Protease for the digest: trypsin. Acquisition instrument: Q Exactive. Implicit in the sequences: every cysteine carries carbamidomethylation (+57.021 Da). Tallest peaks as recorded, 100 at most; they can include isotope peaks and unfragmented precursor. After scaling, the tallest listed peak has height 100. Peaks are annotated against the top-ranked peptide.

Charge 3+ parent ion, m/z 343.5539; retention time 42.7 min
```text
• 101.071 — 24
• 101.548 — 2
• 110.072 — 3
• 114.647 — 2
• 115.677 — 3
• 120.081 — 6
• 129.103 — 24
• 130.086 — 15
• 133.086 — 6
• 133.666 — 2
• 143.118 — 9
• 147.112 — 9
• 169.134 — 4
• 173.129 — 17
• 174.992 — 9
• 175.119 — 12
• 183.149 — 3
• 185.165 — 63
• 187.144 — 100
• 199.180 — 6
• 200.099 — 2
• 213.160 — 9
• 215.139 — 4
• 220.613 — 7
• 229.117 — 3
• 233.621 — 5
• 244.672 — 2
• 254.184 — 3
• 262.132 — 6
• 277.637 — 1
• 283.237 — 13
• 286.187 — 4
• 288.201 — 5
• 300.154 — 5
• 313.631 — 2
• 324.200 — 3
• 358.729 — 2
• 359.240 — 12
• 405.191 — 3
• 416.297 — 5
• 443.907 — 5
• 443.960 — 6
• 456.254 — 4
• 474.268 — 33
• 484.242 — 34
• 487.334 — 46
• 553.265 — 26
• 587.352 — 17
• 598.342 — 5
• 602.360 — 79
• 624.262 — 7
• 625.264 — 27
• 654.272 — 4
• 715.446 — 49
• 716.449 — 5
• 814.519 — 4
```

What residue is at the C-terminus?
Residue: lysine (K).

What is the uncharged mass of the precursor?
1027.640 Da. Working: subtract the proton mass 1.00728 from the m/z, then multiply by 3.

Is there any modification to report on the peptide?
No, none.

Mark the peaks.
147.112 y1 +K, 416.297 y3 +LR, 487.334 y4 +A, 602.360 y5 +D, 715.446 y6 +L, 814.519 y7 +V, 215.139 b2 +TL, 129.103 y1-18, 130.086 y1-17, 286.187 y2-17, 187.144 a2, 185.165 internal LV-28, 213.160 internal LV, 229.117 internal LD, 300.154 internal LDA, 456.254 internal DALR, 716.449 y6 isotope

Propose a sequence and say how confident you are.
TLVLDALRK, very strong

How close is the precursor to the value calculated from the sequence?
A theoretical m/z of 343.5536 puts the error at +0.9 ppm.

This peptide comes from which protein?
ABC transporter, ATP-binding protein (FUT82_04210, A0A0B7GYK8, Treponema phagedenis), residues 463 to 471.

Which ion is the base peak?
Ion: a2. m/z: 187.144. Corresponds to the first 2 residues (TL), charge 1+, minus CO.

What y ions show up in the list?
y1, y3, y4, y5, y6 and y7.